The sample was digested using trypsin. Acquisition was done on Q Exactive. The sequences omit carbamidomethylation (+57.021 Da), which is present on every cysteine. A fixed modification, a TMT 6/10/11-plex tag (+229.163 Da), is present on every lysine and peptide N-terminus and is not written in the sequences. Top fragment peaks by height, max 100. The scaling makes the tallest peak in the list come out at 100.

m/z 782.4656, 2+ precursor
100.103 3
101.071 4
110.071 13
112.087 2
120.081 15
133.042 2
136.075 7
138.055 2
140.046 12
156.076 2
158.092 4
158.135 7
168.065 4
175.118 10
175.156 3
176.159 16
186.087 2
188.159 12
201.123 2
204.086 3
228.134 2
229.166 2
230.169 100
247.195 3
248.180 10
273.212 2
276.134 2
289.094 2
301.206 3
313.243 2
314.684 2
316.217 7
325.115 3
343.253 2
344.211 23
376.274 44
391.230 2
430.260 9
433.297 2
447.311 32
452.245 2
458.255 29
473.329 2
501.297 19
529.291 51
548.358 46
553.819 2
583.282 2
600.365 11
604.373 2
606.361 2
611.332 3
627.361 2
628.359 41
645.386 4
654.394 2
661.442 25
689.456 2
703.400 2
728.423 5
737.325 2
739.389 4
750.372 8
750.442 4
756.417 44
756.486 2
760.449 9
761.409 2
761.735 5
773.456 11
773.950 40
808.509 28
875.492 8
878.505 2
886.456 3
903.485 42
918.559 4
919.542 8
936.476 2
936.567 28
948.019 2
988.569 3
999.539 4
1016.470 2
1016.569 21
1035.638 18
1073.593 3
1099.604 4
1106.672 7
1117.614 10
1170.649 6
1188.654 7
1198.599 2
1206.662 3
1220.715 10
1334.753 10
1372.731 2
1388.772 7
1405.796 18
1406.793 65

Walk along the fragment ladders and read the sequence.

Precursor at m/z 782.4656 and 2+, hence neutral mass 1562.917 Da.

The y ions, taken from the C-terminus, build up from water plus a proton (19.018):
y1 376.274: +357.256 = K(+229.16)
y2 447.311: +71.037 = A
y3 548.358: +101.047 = T
y4 661.442: +113.084 = L/I
y5 808.509: +147.067 = F
y6 936.567: +128.058 = Q
y7 1035.638: +99.071 = V
y8 1106.672: +71.034 = A
y9 1220.715: +114.043 = N
Subtract the last y ion from the whole peptide (MH+): 343.21 = N with the terminal +229.16

b series, N-terminal residue first, counted from a proton (1.007):
b1 344.211: +343.204 = N with the terminal +229.16
b2 458.255: +114.044 = N
b3 529.291: +71.036 = A
b4 628.359: +99.068 = V
b5 756.417: +128.058 = Q
b6 903.485: +147.068 = F
b7 1016.569: +113.084 = L/I
b8 1117.614: +101.045 = T
b9 1188.654: +71.040 = A
What remains between the final b ion and the whole peptide (MH+, less water)? 357.26 = K(+229.16)

Sequence matched: NNAVQFITAK (theoretical mass 1562.919 Da). The mass differences alone cannot distinguish L from I.

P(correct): 99%
Peak labels: {"376.274": "y1+", "447.311": "y2+", "548.358": "y3+", "661.442": "y4+", "808.509": "y5+", "936.567": "y6+", "1035.638": "y7+", "1106.672": "y8+", "1220.715": "y9+", "344.211": "b1+", "458.255": "b2+", "529.291": "b3+", "628.359": "b4+", "756.417": "b5+", "903.485": "b6+", "1016.569": "b7+", "1117.614": "b8+", "1188.654": "b9+", "918.559": "y6-H2O+", "919.542": "y6-NH3+", "611.332": "b4-NH3+", "739.389": "b5-NH3+", "886.456": "b6-NH3+", "999.539": "b7-NH3+", "1099.604": "b8-H2O+", "1170.649": "b9-H2O+", "316.217": "a1+", "430.260": "a2+", "501.297": "a3+", "600.365": "a4+", "728.423": "a5+", "875.492": "a6+", "988.569": "a7+", "773.456": "parent-H2O++", "773.950": "parent-NH3++", "158.092": "internal NA-CO", "186.087": "internal NA", "228.134": "internal VQ", "276.134": "internal QF", "101.071": "imm Q", "120.081": "imm F", "230.169": "intact tag"}